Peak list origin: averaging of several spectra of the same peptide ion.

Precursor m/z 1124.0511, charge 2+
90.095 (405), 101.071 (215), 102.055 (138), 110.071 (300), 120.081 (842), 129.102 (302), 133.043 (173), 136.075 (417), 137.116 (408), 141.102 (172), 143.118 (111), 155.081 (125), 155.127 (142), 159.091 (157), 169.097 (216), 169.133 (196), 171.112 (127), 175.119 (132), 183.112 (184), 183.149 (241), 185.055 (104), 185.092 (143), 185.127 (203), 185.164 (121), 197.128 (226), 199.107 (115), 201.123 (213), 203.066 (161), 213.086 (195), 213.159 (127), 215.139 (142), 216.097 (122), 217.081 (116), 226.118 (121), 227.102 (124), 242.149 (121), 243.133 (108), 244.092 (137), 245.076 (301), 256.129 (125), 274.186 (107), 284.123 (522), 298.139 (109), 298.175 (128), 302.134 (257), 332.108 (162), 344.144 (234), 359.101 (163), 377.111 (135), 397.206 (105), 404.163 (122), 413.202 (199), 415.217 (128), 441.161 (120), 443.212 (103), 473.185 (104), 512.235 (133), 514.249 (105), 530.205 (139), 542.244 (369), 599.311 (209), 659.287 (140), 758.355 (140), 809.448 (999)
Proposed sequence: N(deam)SVIDEVVVC(cam)DTIPLSDEIK(deam) - 90%
PTMs: deamidation on N1, carbamidomethylation on C10 and deamidation on K20
Intensity explained: 15%
Cleavages seen: 5 of 19
Source protein: Ribose-phosphate pyrophosphokinase (prs, P0A717)
Position in protein: 263-282
Taxon: Escherichia coli
Annotation:
102.055 E immonium
133.043 C(cam) immonium
185.055 b2-H2O
203.066 b2
284.123 b3-H2O
302.134 b3
397.206 b4-H2O
415.217 b4
512.235 b5-H2O
659.287 b6
758.355 b7

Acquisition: The sample was prepared from Escherichia coli. Fragmented using HCD.